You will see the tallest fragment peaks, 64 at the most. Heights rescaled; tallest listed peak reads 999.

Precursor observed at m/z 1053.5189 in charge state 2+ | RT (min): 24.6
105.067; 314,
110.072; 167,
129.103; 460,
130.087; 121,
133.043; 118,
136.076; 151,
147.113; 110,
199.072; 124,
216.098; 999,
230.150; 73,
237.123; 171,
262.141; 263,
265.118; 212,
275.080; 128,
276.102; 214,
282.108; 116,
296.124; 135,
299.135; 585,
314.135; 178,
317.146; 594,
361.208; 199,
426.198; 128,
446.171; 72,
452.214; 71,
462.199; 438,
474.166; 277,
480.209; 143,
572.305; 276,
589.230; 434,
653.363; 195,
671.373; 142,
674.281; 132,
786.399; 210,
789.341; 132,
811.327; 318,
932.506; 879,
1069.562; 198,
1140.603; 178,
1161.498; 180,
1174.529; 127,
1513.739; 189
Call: SQTYIC(+57.02)NVAHPASSTKVDK
ID confidence: 99%
PTMs: carbamidomethylation on C6
Calculated mass: 2105.0212 Da
Explained intensity: 69%
Observed mass: 2105.023 Da
Explained peaks:
105.067; 314 [?],
110.072; 167 [imm H],
129.103; 460 [y1-H2O],
130.087; 121 [y1-NH3],
133.043; 118 [imm C(cam)],
136.076; 151 [imm Y],
147.113; 110 [y1],
199.072; 124 [b2-NH3],
216.098; 999 [b2],
230.150; 73 [int. TK],
237.123; 171 [int. TY-CO],
262.141; 263 [y2],
265.118; 212 [int. TY],
275.080; 128 [int. C(+57.02)N],
276.102; 214 [?],
282.108; 116 [?],
296.124; 135 [?],
299.135; 585 [b3-H2O],
314.135; 178 [?],
317.146; 594 [b3],
361.208; 199 [y3],
426.198; 128 [?],
446.171; 72 [?],
452.214; 71 [a4],
462.199; 438 [b4-H2O],
474.166; 277 [?],
480.209; 143 [b4],
572.305; 276 [int. PASSTK],
589.230; 434 [?],
653.363; 195 [?],
671.373; 142 [?],
674.281; 132 [?],
786.399; 210 [?],
789.341; 132 [?],
811.327; 318 [?],
932.506; 879 [y9],
1069.562; 198 [y10],
1140.603; 178 [y11],
1161.498; 180 [?],
1174.529; 127 [b10],
1513.739; 189 [y14]

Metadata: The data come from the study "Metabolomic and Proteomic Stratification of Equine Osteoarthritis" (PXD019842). Biological source: Equus caballus. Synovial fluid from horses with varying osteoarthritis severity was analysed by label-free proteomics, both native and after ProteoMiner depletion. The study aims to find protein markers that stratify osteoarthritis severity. Experimental condition: material: synovial fluid; extract: native (no depletion). Proteins were proteolysed with trypsin. Instrument for these spectra: Q Exactive.